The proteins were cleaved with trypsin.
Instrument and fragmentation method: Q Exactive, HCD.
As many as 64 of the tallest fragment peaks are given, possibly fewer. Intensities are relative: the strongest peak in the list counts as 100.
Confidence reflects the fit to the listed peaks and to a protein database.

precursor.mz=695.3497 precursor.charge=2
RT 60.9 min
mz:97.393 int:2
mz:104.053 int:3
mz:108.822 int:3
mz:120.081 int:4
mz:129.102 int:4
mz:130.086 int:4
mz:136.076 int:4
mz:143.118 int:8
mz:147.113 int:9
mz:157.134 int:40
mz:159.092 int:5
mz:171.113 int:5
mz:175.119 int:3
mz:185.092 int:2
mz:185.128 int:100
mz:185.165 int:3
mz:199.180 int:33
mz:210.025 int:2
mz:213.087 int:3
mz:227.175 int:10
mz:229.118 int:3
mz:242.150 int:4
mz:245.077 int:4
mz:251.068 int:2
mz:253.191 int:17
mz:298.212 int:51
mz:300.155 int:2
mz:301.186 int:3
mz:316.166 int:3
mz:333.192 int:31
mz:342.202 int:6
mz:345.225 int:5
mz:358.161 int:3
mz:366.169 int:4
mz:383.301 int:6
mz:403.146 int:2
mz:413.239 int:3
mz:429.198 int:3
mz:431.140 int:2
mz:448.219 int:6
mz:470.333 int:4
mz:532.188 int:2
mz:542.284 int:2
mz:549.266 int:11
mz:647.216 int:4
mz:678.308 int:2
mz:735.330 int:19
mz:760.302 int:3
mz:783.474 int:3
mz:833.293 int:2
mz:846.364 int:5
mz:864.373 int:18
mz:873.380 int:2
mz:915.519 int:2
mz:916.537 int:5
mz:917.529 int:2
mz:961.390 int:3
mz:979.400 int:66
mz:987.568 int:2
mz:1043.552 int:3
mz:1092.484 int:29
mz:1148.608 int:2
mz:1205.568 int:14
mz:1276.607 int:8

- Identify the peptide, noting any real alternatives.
  IALIDEGETDWK (99%)

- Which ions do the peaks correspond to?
  y1 147.113, y2 333.192, y3 448.219, y4 549.266, y5 678.308, y6 735.330, y7 864.373, y8 979.400, y9 1092.484, y10 1205.568, y11 1276.607, b2 185.128, b3 298.212, y1-H2O 129.102, y1-NH3 130.086, y2-NH3 316.166, y7-H2O 846.364, y8-H2O 961.390, a2 157.134, internal-LI-CO 199.180, internal-LI 227.175, internal-ID 229.118, internal-DE 245.077, internal-LID 342.202, internal-IDE 358.161, internal-GETD 403.146, internal-ALID 413.239, internal-DEGE 431.140, Imm-W 159.092